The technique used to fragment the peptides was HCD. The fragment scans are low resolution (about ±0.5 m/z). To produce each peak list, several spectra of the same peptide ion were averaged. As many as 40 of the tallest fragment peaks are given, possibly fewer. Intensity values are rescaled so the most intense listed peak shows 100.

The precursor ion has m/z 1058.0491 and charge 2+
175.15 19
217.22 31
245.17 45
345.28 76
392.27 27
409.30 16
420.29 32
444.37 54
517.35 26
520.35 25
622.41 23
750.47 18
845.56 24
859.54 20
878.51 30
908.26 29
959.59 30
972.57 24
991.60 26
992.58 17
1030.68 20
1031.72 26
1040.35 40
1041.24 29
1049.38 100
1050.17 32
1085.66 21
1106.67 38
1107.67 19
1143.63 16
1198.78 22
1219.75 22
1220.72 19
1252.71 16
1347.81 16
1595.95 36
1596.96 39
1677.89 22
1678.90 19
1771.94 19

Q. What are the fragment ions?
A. 345.28 y3, 517.35 y5, 859.54 y8, 972.57 y9, 1085.66 y10, 1198.78 y11, 1595.95 y14, 245.17 b2, 392.27 b3, 520.35 b4, 1030.68 b8, 1143.63 b9, 217.22 a2, 1049.38 precursor-H2O^2, 1596.96 y14 iso1

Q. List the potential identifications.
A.
1) PFFQPYHLIIVQDGDPTK [confident]

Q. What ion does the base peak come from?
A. Identity of m/z 1049.38: precursor-H2O^2 - the whole peptide after loss of water.

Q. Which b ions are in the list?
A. b2, b3, b4, b8 and b9.